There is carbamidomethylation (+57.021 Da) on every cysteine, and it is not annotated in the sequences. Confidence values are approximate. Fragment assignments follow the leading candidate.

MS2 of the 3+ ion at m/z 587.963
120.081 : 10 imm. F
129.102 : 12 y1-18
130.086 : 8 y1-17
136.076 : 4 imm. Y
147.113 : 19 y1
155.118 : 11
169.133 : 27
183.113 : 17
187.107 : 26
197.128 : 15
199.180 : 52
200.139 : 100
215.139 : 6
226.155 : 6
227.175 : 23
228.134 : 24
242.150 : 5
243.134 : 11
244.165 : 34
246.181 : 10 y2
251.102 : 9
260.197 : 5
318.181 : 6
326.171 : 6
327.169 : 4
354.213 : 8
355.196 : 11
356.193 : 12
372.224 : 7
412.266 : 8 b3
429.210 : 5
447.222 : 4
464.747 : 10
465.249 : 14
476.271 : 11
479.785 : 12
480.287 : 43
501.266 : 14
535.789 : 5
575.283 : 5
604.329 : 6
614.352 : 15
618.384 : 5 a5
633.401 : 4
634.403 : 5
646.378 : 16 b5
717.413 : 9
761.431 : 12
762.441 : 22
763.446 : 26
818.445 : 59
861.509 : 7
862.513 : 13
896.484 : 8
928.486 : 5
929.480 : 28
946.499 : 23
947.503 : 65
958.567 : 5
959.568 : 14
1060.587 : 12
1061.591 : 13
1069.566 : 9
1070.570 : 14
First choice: [+43.0058]-RLVPHPNSYFM[+15.9949]DVK (confidence 35%)

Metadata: Species of origin: Trichoplusia ni. Sample conditions: strain: High Five cells; material: purified recombinant human UBR4/KCMF1/CALM1 complex with copurified insect proteins; extract: HisTrap affinity and size-exclusion purification. The enzyme used for digestion was trypsin. MS instrument: Orbitrap Exploris 480 | fragmentation: HCD.